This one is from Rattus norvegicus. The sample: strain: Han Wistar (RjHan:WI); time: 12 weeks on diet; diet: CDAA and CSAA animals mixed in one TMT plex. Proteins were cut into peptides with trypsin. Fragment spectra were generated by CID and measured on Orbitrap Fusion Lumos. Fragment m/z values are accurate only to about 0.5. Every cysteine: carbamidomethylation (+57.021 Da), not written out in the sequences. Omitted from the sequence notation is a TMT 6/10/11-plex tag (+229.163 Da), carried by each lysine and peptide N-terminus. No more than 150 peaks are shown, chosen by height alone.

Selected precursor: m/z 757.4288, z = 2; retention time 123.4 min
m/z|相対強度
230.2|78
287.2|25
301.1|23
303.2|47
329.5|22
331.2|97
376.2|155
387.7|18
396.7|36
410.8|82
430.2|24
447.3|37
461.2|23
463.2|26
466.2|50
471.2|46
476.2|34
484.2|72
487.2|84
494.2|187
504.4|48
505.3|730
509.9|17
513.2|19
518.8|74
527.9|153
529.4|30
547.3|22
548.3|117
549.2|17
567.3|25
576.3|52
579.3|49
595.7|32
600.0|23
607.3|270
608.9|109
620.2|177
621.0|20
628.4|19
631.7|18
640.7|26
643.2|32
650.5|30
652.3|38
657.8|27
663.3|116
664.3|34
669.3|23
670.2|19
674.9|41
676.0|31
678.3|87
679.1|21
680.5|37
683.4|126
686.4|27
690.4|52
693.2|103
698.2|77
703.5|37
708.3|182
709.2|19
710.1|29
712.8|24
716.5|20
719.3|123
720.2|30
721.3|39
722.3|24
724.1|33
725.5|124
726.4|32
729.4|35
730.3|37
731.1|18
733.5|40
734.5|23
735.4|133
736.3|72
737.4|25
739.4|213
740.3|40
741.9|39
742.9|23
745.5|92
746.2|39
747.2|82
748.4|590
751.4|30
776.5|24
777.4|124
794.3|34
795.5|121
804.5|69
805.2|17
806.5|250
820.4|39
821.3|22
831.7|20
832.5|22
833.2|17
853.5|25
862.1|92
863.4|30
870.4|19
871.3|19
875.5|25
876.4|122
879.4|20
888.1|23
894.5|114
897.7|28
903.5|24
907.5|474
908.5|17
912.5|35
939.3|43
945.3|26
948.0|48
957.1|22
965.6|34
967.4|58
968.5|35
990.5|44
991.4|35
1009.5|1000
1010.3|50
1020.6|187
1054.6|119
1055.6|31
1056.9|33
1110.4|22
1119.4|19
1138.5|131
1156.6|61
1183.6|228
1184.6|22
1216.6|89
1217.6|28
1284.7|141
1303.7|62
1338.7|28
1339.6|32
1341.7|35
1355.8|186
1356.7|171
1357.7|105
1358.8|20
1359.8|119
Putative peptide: TYLTSVDEK
Match confidence: 0.99
Mods: only the fixed ones; Error: -0.7 ppm; Matched intensity: 50%; Cleavages seen: 8 of 8; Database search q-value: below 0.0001; Protein match: Apolipoprotein C-II (Apoc2, G3V8D4); Position in protein: 59-67; Stretches of unproven order: none
Ion assignments:
* 303.2 = a1
* 331.2 = b1
* 376.2 = y1
* 466.2 = a2
* 476.2 = b2-H2O
* 487.2 = y2-H2O
* 494.2 = b2
* 505.3 = y2
* 579.3 = a3
* 607.3 = b3
* 620.2 = y3
* 621.0 = y3 isotope
* 690.4 = b4-H2O
* 708.3 = b4
* 709.2 = b4 isotope
* 719.3 = y4
* 720.2 = y4 isotope
* 748.4 = precursor-H2O 2+
* 777.4 = b5-H2O
* 795.5 = b5
* 806.5 = y5
* 876.4 = b6-H2O
* 894.5 = b6
* 907.5 = y6
* 908.5 = y6 isotope
* 1009.5 = b7
* 1010.3 = b7 isotope
* 1020.6 = y7
* 1138.5 = b8
* 1183.6 = y8
* 1184.6 = y8 isotope